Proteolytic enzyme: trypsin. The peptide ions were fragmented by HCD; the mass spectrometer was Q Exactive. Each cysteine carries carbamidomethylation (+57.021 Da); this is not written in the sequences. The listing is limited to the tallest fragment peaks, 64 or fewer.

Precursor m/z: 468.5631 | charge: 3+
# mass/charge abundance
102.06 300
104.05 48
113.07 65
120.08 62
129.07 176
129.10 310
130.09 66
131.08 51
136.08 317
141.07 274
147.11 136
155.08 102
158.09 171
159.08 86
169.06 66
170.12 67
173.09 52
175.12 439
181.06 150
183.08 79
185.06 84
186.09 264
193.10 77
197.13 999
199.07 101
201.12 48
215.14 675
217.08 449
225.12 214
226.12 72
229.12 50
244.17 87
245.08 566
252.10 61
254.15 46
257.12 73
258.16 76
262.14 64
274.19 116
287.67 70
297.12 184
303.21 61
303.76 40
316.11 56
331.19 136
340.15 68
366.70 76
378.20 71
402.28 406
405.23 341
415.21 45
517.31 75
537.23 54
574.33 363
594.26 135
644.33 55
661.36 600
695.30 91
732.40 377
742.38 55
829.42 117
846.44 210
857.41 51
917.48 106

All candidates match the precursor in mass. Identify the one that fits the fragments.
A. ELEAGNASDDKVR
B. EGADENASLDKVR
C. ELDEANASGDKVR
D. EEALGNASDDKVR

Selected: C, ELDEANASGDKVR. Compare the matched b and y ions: 4 for A, 4 for B, 12 for C and 4 for D.

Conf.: high, 99%
Peak labels:
  175.12 y1
  274.19 y2
  402.28 y3
  517.31 y4
  574.33 y5
  287.67 y5²⁺
  661.36 y6
  331.19 y6²⁺
  732.40 y7
  366.70 y7²⁺
  846.44 y8
  917.48 y9
  158.09 y1-NH3
  644.33 y6-NH3
  829.42 y8-NH3
  415.21 y8-NH3²⁺
  225.12 b2-H2O
  340.15 b3-H2O
  102.06 a1
  215.14 a2
  131.08 internal AS-CO
  141.07 internal AS-H2O
  159.08 internal AS
  186.09 internal AN
  201.12 internal LD-CO
  217.08 internal DE-CO
  229.12 internal LD
  245.08 internal DE
  257.12 internal ANA
  316.11 internal DEA